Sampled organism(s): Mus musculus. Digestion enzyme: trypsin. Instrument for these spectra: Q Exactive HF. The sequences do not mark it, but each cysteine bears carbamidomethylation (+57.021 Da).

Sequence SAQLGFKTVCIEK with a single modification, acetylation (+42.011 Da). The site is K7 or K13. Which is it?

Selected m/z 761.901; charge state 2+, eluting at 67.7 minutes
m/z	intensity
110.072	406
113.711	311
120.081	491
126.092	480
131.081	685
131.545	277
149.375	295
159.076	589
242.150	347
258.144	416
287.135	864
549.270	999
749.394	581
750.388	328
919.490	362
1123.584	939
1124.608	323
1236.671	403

The site is K7: SAQLGFK(+42.01)TVCIEK. y4 at 549.270 and y6 at 749.394: consistent with K7, not with K13.

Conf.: 0.99
Annotated peaks: 120.081 is immonium F, 126.092 is immonium K(ac)-NH3, 131.081 is a2, 159.076 is b2, 242.150 is int(QL), 258.144 is y2-H2O, 287.135 is b3, 549.270 is y4, 749.394 is y6, 919.490 is y7, 1123.584 is y9, 1236.671 is y10